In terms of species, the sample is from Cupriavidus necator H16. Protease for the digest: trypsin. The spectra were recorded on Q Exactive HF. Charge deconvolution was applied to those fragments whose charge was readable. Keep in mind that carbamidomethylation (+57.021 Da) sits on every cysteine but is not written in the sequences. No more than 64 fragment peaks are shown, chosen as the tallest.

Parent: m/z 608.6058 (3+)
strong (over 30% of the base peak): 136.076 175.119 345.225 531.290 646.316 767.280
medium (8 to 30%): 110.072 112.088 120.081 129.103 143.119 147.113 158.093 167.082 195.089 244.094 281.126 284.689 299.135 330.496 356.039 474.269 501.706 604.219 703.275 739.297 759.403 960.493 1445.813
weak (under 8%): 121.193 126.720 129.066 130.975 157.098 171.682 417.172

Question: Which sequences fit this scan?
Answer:
- M[Oxidation]DHGFYPSNLDGEGLR	99%

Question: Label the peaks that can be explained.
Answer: 175.119: y1+, 345.225: y3+, 474.269: y4+, 531.290: y5+, 646.316: y6+, 759.403: y7+, 604.219: b5+, 767.280: b6+, 158.093: y1-NH3+, 195.089: internal HG, 244.094: internal GEG, 281.126: internal PSN-H2O, 299.135: internal PSN, 110.072: imm. H, 112.088: imm. R-NH3, 120.081: imm. F, 136.076: imm. Y

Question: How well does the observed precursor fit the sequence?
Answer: Theoretical m/z = 608.6054, thus error = +0.6 ppm.